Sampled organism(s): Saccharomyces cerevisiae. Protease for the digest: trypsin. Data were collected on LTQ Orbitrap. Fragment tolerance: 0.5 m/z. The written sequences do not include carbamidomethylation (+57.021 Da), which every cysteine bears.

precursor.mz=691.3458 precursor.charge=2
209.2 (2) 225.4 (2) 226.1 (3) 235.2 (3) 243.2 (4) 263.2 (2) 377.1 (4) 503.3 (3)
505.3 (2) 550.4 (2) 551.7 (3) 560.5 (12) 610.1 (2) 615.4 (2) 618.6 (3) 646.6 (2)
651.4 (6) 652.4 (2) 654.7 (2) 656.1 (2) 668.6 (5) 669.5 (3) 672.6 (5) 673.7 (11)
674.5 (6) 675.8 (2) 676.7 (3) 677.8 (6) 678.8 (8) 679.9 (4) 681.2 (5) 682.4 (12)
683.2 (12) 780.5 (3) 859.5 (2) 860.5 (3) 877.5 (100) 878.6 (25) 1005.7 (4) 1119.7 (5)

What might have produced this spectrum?
YVNKPETNFNR (confidence 99%)

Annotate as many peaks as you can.
y7 (877.5); y7 isotope (878.6); y9++ (560.5); p-NH3++ (683.2); p-H2O++ (682.4); y5 (651.4); y9 (1119.7); b3 (377.1); y8 (1005.7); a2 (235.2); y7-NH3 (860.5); y6 (780.5); y8++ (503.3); b4 (505.3); y5 isotope (652.4); y7-H2O (859.5); y10++ (610.1); b2 (263.2); y4 (550.4)

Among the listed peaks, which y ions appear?
y4, y5, y6, y7, y8, y9 and y10.

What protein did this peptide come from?
Serine/threonine-protein kinase BUR1 (SGV1, P23293), residues 560 to 570.